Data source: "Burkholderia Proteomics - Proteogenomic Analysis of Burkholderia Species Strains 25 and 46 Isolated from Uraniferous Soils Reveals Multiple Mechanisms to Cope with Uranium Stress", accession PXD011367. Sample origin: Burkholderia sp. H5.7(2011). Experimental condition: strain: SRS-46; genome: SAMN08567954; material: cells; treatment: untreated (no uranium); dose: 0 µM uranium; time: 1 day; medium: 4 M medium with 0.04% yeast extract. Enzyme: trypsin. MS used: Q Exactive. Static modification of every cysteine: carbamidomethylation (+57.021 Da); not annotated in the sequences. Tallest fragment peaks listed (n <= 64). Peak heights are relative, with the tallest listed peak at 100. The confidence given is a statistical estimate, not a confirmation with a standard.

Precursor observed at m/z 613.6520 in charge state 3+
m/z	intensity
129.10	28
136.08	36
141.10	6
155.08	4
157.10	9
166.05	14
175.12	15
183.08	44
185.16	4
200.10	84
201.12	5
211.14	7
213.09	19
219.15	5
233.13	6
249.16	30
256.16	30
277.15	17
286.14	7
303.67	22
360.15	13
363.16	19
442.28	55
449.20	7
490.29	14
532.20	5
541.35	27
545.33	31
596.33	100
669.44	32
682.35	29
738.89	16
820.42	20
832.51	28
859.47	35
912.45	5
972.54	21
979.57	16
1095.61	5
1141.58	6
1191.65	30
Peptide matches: {"AQYLGDPDFYKVPVAR": "confident"}
PTMs: none
Formula: C86H127N21O24
Calculated mass: 1837.9363 Da
Precursor error: -1.1 ppm
Explained intensity: 73%
Bond coverage: 10 of 15
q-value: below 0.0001
Residues whose order the peaks leave open: A1-Q2, G5-D6, P7-D8, P13-A15
What each peak is: y10++ = 596.33; b2 = 200.10; y4 = 442.28; b2-NH3 = 183.08; imm(Y) = 136.08; y6 = 669.44; internal YL-CO = 249.16; y10 = 1191.65; y12++ = 682.35; y7 = 832.51; y5 = 541.35; y14++ = 820.42; internal DP = 213.09; b3 = 363.16; internal YL = 277.15; y13++ = 738.89; y8 = 979.57; y1 = 175.12; y8++ = 490.29; internal PDF = 360.15; internal LGD = 286.14; internal YLGD = 449.20